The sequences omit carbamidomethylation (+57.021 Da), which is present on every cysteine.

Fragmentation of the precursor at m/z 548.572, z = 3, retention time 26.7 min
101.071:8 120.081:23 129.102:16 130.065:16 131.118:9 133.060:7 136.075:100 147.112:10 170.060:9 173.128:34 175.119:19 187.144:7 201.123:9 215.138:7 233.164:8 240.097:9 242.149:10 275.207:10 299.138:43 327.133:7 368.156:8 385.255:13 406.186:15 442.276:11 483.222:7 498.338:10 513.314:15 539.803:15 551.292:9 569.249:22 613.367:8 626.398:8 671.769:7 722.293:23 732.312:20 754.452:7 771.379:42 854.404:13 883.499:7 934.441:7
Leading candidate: SLTSEDSAVYYCAR, carrying a sodium ion in place of a proton (+21.982 Da) at an undetermined site (confidence 40%)
Measured neutral mass: 1642.694 Da
Annotation:
136.075	Imm-Y
173.128	a2
722.293	y12 2+
569.249	y4
732.312	y5
175.119	y1
406.186	y3
201.123	b2
671.769	y11 2+

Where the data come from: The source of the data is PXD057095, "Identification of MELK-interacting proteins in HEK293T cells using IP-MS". Sample from Homo sapiens. Protein digestion was performed with trypsin. The measurements used Q Exactive HF as the mass spectrometer and HCD for fragmentation.